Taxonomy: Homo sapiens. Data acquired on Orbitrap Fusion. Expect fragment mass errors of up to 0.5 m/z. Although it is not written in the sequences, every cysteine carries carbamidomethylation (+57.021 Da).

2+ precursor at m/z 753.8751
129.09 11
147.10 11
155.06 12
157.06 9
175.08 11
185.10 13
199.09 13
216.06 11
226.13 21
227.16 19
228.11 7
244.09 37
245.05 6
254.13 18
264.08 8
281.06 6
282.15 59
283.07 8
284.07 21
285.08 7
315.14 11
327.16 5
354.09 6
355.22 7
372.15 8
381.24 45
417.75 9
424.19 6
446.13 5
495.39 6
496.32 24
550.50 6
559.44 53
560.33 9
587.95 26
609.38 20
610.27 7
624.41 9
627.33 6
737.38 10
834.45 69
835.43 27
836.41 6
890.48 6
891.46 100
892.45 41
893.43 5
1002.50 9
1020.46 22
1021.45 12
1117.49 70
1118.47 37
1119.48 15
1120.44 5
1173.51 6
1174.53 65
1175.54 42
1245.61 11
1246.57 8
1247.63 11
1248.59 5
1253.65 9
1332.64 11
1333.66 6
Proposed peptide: SSSAGPEGPQLDVPR(+10), confident
PTMs: a heavy SILAC label on R15
Chemical formula: C56[13C]6H101N15[15N]4O24
Theoretical neutral mass: 1505.7350 Da
Protein match: Protein CBFA2T3 (CBFA2T3, O75081)
Location: 457-471
Organism: Homo sapiens
Measured neutral mass: 1505.736 Da
Stretches of unproven order: none
Fragment matches:
185.10  y1
282.15  y2
381.24  y3
496.32  y4
609.38  y5
737.38  y6
834.45  y7
417.75  y7(2+)
891.46  y8
446.13  y8(2+)
1020.46  y9
1117.49  y10
559.44  y10(2+)
1174.53  y11
587.95  y11(2+)
1245.61  y12
1332.64  y13
175.08  b2
264.08  y2-18
1002.50  y9-18
550.50  y10-18(2+)
157.06  b2-18
244.09  b3-18
315.14  b4-18
372.15  b5-18
147.10  a2
610.27  y5 iso1
835.43  y7 iso1
892.45  y8 iso1
1021.45  y9 iso1
1118.47  y10 iso1
1175.54  y11 iso1
1246.57  y12 iso1
1333.66  y13 iso1